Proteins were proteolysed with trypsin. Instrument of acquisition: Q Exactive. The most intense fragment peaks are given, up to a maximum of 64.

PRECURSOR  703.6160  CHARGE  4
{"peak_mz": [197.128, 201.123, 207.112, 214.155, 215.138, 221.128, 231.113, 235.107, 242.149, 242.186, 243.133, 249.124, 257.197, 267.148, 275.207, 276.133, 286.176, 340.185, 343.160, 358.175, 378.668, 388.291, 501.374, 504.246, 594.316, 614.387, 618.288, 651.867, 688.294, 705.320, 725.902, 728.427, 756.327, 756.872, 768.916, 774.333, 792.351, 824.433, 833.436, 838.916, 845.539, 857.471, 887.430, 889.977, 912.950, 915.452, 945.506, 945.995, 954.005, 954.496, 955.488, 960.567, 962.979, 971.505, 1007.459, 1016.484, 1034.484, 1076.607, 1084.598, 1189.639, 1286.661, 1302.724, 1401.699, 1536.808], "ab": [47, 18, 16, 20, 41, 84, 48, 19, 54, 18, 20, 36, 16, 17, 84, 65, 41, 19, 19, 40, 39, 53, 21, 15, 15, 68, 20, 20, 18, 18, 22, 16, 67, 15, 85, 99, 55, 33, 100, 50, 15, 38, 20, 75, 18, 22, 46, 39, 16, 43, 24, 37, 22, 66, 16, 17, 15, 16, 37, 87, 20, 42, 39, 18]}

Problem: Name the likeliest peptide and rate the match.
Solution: QFVENSSLQIESFLNDDKSELLKK
Posterior probability: 0.99

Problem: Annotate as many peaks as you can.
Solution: SL internal at 201.12, SF-CO internal at 207.11, LQ-CO internal at 214.16, IE-CO internal at 215.14, SF internal at 235.11, LQ internal at 242.15, LK internal at 242.19, IE internal at 243.13, y2-H2O at 257.20, y2 at 275.21, b2 at 276.13, VEN internal at 343.16, b3-NH3 at 358.18, y3 at 388.29, y4 at 501.37, b4 at 504.25, b5 at 618.29, y11 2+ at 651.87, b6-NH3 at 688.29, b6 at 705.32, y13 2+ at 768.92, b7-H2O at 774.33, b7 at 792.35, y14-H2O 2+ at 824.43, y14 2+ at 833.44, y7 at 845.54, b8-H2O at 887.43, y15 2+ at 889.98, y16 2+ at 954.01, y8 at 960.57, y10 at 1189.64, y11 at 1302.72, y13 at 1536.81

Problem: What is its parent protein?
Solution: Prolyl 3,4-dihydroxylase TPA1 (TPA1, P40032), residues 358 to 381.

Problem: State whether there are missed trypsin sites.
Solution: Yes, 2: after K18 and K23.